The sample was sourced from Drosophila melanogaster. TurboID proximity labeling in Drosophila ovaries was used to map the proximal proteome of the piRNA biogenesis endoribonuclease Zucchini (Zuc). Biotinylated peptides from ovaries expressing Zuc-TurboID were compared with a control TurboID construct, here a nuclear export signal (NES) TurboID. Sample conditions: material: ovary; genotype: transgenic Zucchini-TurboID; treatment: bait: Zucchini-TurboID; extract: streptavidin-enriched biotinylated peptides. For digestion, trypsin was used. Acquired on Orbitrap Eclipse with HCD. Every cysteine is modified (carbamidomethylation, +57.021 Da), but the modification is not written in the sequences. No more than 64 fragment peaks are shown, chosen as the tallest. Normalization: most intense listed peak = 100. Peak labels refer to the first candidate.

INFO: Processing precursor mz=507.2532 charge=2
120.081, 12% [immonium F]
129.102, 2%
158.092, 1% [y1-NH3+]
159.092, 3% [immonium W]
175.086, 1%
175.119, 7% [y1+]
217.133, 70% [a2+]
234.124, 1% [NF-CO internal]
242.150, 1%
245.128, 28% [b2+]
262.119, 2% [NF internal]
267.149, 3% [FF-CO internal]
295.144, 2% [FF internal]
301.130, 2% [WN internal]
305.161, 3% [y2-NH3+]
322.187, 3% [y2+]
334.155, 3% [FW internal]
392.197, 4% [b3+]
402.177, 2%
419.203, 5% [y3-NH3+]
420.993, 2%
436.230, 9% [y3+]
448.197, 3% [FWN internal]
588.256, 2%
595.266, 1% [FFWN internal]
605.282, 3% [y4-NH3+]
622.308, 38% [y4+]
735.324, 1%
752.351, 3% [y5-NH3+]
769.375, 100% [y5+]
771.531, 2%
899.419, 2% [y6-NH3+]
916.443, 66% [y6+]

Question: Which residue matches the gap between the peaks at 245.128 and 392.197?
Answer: Peak-to-peak difference 147.069; matches phenylalanine (F), residue mass 147.068.

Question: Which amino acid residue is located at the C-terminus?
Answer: Arginine (R).

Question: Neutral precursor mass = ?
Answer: First m/z − 1.00728, then × 2: 1012.492 Da.

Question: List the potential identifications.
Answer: PFFWNFR
Conf.: 0.99

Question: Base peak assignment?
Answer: It is y5+ at m/z 769.375: the last 5 residues (FWNFR), charge 1+.

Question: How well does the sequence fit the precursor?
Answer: Theoretical m/z 507.2532; mass error -0.1 ppm.